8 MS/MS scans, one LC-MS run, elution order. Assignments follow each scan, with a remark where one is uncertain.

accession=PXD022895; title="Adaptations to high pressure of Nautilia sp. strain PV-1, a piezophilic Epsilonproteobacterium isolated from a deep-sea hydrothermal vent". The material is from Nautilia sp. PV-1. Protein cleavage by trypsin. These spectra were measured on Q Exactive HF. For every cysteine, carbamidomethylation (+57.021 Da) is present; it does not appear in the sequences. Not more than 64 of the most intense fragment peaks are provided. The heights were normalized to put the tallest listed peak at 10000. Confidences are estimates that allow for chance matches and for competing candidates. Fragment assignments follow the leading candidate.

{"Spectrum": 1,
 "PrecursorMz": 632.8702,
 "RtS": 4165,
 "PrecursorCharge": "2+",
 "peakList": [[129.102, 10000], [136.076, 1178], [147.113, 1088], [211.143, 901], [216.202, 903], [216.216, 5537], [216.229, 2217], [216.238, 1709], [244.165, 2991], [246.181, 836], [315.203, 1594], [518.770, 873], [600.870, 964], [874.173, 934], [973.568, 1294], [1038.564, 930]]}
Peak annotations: y1 (147.113), y2 (244.165), y3 (315.203), y1-H2O (129.102), y9-CH4SO (973.568), b2-NH3 (211.143), parent-CH4SO(2+) (600.870), immonium Y (136.076)
Match: KVIYSM(+15.99)LVAPK, 90%
Modifications: oxidation on M6; Explained intensity: 59%; Neutral mass: 1263.726 Da

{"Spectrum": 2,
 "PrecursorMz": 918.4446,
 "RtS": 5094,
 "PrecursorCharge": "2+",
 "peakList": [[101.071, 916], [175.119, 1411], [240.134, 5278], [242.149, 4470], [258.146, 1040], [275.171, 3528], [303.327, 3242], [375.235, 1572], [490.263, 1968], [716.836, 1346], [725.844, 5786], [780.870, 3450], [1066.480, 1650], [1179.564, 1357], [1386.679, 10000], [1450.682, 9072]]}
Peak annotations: y1 (175.119), y3 (375.235), y4 (490.263), y9 (1066.480), y10 (1179.564), y13 (1450.682), y13(2+) (725.844), b3 (258.146), y13-CH4SO (1386.679), y13-H2O(2+) (716.836), y14-H2O(2+) (780.870), b3-H2O (240.134), internal IQ (242.149), immonium Q (101.071)
Match: GSIQPSSLEM(+15.99)SNVDLSR, 90%
Modifications: oxidation on M10; Explained intensity: 88%; Neutral mass: 1834.875 Da

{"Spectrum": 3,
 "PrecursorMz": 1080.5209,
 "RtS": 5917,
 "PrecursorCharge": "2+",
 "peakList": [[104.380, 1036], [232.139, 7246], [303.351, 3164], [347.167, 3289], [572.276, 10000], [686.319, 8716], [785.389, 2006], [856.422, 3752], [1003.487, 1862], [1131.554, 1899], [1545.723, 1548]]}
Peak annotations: y2 (232.139), y5 (572.276), y6 (686.319), y7 (785.389), y8 (856.422), y9 (1003.487), y10 (1131.554), y15 (1545.723), internal QFA (347.167)
Match: EIGVDTGGSNVQFAVNPENGR, 90%
Modifications: none; Explained intensity: 91%; Neutral mass: 2159.027 Da

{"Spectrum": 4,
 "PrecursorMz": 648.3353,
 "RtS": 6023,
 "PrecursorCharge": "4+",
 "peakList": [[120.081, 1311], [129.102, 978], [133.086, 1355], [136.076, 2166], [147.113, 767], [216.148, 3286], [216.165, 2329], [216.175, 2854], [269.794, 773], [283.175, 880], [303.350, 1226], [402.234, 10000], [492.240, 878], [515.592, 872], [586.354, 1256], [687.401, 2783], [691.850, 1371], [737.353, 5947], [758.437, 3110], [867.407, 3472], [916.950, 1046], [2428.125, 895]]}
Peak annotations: y1 (147.113), y4 (402.234), y7 (687.401), y8 (758.437), b2(2+) (129.102), b5 (586.354), b13(2+) (737.353), b15(2+) (867.407), b16(2+) (916.950), immonium Y (136.076)
Match: KKDLTMIM(+15.99)AAHGCPYVATAIPGTK, 45%; alternatively KKDLTM(+15.99)IMAAHGCPYVATAIPGTK, 45%
Neutral mass: 2589.312 Da

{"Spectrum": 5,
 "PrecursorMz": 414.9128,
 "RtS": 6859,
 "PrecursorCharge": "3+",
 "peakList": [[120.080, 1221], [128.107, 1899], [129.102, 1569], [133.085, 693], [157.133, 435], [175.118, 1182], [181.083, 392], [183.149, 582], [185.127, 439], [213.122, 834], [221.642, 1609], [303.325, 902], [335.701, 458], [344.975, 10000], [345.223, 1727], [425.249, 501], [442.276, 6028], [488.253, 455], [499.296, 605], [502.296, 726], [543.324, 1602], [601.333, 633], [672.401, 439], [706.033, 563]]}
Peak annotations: y1 (175.118), y3 (345.223), y4 (442.276), y4(2+) (221.642), y5 (543.324), b4 (488.253), b5 (601.333), y4-NH3 (425.249)
Match: MKLDIVTPLGR, 99%
Modifications: none; Explained intensity: 39%; Neutral mass: 1241.717 Da

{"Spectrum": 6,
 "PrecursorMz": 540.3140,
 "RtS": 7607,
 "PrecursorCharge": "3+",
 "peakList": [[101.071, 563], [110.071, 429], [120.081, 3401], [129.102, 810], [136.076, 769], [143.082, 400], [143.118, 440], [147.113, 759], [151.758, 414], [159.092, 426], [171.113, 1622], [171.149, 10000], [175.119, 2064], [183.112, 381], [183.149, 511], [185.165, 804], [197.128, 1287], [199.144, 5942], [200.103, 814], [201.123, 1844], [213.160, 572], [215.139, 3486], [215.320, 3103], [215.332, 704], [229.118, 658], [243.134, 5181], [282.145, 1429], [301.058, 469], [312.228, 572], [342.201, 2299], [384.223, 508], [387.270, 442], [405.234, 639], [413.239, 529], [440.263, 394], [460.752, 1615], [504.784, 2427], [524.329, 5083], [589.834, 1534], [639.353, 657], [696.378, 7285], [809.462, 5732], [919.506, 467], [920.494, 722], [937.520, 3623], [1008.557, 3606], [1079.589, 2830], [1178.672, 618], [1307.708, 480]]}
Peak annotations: y1 (175.119), y3 (387.270), y4 (524.329), y5 (639.353), y6 (696.378), y7 (809.462), y7(2+) (405.234), y8 (937.520), y9 (1008.557), y9(2+) (504.784), y10 (1079.589), y11 (1178.672), y11(2+) (589.834), y12 (1307.708), b2 (199.144), b3 (312.228), y8-H2O (919.506), y8-NH3 (920.494), y8-NH3(2+) (460.752), a2 (171.149), internal AA (143.082), internal VA-CO (143.118), internal VA (171.113), internal VL-CO (185.165), internal AQ (200.103), internal EV-CO (201.123), internal VL (213.160), internal LE-CO (215.139), internal EV (229.118), internal LE (243.134), internal VLE (342.201), internal AAQI (384.223), internal LEVA (413.239), immonium Q (101.071), immonium H (110.071)
Match: VVLEVAAQIGDHIVR, 99%
Modifications: none; Explained intensity: 84%; Neutral mass: 1617.920 Da

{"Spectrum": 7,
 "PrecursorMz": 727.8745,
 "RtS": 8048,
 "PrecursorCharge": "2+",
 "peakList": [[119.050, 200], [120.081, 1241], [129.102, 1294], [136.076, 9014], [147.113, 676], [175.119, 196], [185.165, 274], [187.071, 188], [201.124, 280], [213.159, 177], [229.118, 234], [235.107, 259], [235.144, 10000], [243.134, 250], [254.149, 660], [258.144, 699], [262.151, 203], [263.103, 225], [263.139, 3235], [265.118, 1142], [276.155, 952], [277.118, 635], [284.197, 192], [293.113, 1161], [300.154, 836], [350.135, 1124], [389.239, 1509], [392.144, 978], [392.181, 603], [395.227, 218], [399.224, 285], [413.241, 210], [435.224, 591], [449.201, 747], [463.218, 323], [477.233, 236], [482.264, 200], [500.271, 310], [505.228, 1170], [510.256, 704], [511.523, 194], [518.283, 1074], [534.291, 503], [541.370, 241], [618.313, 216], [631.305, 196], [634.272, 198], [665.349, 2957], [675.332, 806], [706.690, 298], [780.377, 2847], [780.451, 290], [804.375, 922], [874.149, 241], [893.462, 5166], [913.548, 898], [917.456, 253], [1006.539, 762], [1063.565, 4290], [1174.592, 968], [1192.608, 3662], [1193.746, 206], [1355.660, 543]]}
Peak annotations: y1 (147.113), y2 (276.155), y3 (389.239), y4 (518.283), y5 (665.349), y6 (780.377), y7 (893.462), y8 (1006.539), y9 (1063.565), y10 (1192.608), y11 (1355.660), b2 (263.139), b3 (392.181), b4 (449.201), y1-H2O (129.102), y2-H2O (258.144), y4-H2O (500.271), y10-H2O (1174.592), a2 (235.144), internal EG (187.071), internal LD-CO (201.124), internal LD (229.118), internal DF-CO (235.107), internal EI (243.134), internal DF (263.103), internal YE-CO (265.118), internal FE (277.118), internal GIL (284.197), internal YE (293.113), internal EGI (300.154), internal YEG (350.135), internal DFE (392.144), internal GILD (399.224), internal EGIL (413.241), internal YEGI (463.218), internal LDFE (505.228), immonium F (120.081), immonium Y (136.076)
Match: VYEGILDFEIEK, 99%
Modifications: none; Explained intensity: 87%; Neutral mass: 1453.734 Da

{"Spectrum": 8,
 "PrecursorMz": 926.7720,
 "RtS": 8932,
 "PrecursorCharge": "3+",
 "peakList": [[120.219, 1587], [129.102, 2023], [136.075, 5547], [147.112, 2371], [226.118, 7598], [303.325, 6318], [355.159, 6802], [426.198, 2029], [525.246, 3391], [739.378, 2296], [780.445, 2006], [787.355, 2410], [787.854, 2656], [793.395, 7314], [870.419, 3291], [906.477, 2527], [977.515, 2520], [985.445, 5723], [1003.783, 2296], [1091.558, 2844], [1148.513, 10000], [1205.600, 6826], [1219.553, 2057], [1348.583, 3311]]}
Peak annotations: y1 (147.112), y4 (525.246), y6 (739.378), y7 (870.419), y8 (985.445), y9 (1148.513), y10 (1219.553), y11 (1348.583), y13(2+) (787.355), b7 (793.395), b8 (906.477), b9 (977.515), b10 (1091.558), b11 (1205.600), y1-H2O (129.102), internal PQ (226.118), internal PQE (355.159), internal PQEA (426.198), immonium Y (136.075), y13(2+)+i (787.854)
Match: DAGWIHLIANNPQEAYDMTLCAFK, 99%
Modifications: only the fixed ones; Explained intensity: 87%; Neutral mass: 2777.294 Da